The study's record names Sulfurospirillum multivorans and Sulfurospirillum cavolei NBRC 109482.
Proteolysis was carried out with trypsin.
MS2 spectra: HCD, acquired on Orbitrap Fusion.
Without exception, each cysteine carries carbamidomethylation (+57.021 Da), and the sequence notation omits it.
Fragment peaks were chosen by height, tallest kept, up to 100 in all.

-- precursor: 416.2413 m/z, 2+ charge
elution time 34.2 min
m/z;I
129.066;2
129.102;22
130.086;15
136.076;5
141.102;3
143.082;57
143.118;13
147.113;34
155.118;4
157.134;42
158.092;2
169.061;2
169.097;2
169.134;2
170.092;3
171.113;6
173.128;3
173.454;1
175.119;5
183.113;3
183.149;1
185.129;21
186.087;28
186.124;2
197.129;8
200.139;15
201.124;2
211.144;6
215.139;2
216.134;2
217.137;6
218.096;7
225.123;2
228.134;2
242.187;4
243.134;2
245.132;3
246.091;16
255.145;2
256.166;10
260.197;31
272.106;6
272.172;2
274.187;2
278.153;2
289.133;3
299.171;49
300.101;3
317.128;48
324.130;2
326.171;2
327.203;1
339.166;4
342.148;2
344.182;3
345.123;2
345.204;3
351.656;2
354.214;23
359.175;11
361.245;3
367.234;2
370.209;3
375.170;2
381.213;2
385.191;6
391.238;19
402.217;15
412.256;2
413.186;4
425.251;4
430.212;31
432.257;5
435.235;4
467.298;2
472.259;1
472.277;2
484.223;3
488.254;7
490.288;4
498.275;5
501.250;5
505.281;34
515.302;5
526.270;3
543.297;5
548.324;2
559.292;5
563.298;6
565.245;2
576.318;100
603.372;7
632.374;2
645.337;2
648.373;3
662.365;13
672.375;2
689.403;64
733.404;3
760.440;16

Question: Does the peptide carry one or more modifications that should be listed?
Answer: Modifications to report: none.

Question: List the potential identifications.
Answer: AALANMIK (confidence 99%)

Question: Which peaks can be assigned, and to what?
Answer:
m/z 147.113: y1 +K
m/z 260.197: y2 +I
m/z 391.238: y3 +M
m/z 505.281: y4 +N
m/z 576.318: y5 +A
m/z 689.403: y6 +L
m/z 345.204: y6²⁺
m/z 760.440: y7 +A
m/z 143.082: b2 +AA
m/z 256.166: b3 +L
m/z 327.203: b4 +A
m/z 129.102: y1-H2O
m/z 130.086: y1-NH3
m/z 242.187: y2-H2O
m/z 488.254: y4-NH3
m/z 559.292: y5-NH3
m/z 672.375: y6-NH3
m/z 157.134: internal-AL-CO
m/z 158.092: internal-AN-CO
m/z 185.129: internal-AL
m/z 186.087: internal-AN
m/z 217.137: internal-MI-CO
m/z 218.096: internal-NM-CO
m/z 245.132: internal-MI
m/z 246.091: internal-NM
m/z 299.171: internal-LAN
m/z 317.128: internal-ANM
m/z 359.175: internal-NMI
m/z 370.209: internal-ALAN
m/z 430.212: internal-LANM

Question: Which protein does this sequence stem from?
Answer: 5-methyltetrahydropteroyltriglutamate--homocysteine S-methyltransferase (metE, A0AA86AMS5, Sulfurospirillum multivorans), residues 718 to 725.